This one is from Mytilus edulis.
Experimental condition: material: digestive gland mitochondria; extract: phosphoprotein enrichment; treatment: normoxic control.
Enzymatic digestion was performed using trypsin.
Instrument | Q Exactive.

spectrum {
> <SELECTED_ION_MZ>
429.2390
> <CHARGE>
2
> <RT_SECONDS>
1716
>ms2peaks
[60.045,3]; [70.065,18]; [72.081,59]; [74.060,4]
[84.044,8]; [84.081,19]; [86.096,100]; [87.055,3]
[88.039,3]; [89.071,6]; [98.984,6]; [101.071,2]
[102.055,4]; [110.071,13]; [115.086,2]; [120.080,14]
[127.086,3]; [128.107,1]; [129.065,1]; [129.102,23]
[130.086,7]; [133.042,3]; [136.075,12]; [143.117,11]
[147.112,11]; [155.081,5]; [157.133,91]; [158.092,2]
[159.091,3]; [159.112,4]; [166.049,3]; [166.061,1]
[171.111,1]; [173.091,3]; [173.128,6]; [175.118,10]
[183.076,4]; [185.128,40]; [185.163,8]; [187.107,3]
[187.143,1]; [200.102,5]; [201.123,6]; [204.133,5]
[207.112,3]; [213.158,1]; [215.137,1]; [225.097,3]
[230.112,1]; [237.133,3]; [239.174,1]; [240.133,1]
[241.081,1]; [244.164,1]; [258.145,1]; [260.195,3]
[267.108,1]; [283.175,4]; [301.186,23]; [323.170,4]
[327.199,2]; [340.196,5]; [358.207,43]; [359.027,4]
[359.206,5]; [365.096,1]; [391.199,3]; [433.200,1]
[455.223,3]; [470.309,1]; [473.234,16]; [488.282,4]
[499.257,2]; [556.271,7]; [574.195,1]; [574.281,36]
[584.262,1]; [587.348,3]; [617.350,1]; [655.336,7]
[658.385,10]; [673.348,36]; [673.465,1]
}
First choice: ALVTDGPGK (0.99)
Explained intensity: 75%; Bonds covered: 7 of 8; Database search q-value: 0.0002; From protein: NRCAM (MEDL_64353, A0A8S3VCR4); Location: 501-509; Species: Mytilus edulis; Neutral mass: 856.463 Da; Residues the ladder does not order: A1-L2
Matched peaks: imm. P at 70.07; imm. V at 72.08; imm. T at 74.06; imm. K-NH3 at 84.08; imm. L/I at 86.10; imm. D at 88.04; GP-CO internal at 127.09; y1-H2O+ at 129.10; y1-NH3+ at 130.09; y1+ at 147.11; GP internal at 155.08; a2+ at 157.13; VT-CO internal at 173.13; b2+ at 185.13; LV-CO internal at 185.16; y2-NH3+ at 187.11; VT internal at 201.12; y2+ at 204.13; LV internal at 213.16; y3-H2O+ at 283.18; y3+ at 301.19; y4-H2O+ at 340.20; y4+ at 358.21; y5-H2O+ at 455.22; y5+ at 473.23; y6-H2O+ at 556.27; y6+ at 574.28; y7-H2O+ at 655.34; y7+ at 673.35